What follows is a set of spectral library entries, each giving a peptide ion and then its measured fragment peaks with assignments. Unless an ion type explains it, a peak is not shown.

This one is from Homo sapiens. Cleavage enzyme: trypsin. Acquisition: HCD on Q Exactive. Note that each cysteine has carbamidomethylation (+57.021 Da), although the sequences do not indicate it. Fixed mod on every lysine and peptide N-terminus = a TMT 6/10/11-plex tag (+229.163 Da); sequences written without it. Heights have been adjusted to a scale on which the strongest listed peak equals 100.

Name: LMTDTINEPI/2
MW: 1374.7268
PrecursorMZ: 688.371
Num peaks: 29
132.102 6 y1
187.144 3 int(TI-CO)
199.072 1 int(TD-H2O)
215.139 3 int(TI)
216.098 3 int(NE-CO)
217.082 1 int(TD)
226.082 9 int(NE-H2O)
228.134 1 int(IN)
229.155 100 y2
230.171 33 whole tag
244.093 5 int(NE)
315.260 13 a1
343.255 28 b1
446.301 3 a2
474.296 22 b2
557.333 1 b3-H2O
575.343 11 b3
690.370 72 b4
763.423 8 a5
773.408 17 b5-H2O
791.418 57 b5
876.509 6 a6
886.493 4 b6-H2O
904.501 12 b6
990.555 4 a7
1018.547 17 b7
1119.591 4 a8
1130.569 3 b8-NH3
1147.589 7 b8
Reliability: almost certain

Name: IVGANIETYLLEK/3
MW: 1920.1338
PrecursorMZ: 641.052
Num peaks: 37
136.076 42 imm(Y)
199.181 3 int(LL-CO)
200.140 2 int(NI-CO)
213.087 8 int(ET-H2O)
215.139 2 int(IE-CO)
227.175 1 int(LL)
228.135 3 int(NI)
230.170 33 whole tag
231.098 3 int(ET)
237.123 8 int(TY-CO)
243.109 1 int(GAN)
243.134 3 int(IE)
249.160 4 int(YL-CO)
265.118 3 int(TY)
277.154 2 int(YL)
315.260 7 a1
343.255 14 b1
376.276 50 y1
442.323 12 b2
487.308 7 y2-H2O
499.344 15 b3
505.319 59 y2
542.387 3 a4
570.382 27 b4
618.403 54 y3
656.431 6 a5
684.425 100 b5
731.488 20 y4
769.513 4 a6
797.515 25 b6
894.554 6 y5
926.552 15 b7
995.595 6 y6
1009.588 29 b8-H2O
1027.599 14 b8
1172.651 1 b9-H2O
1190.663 2 b9
Reliability: almost certain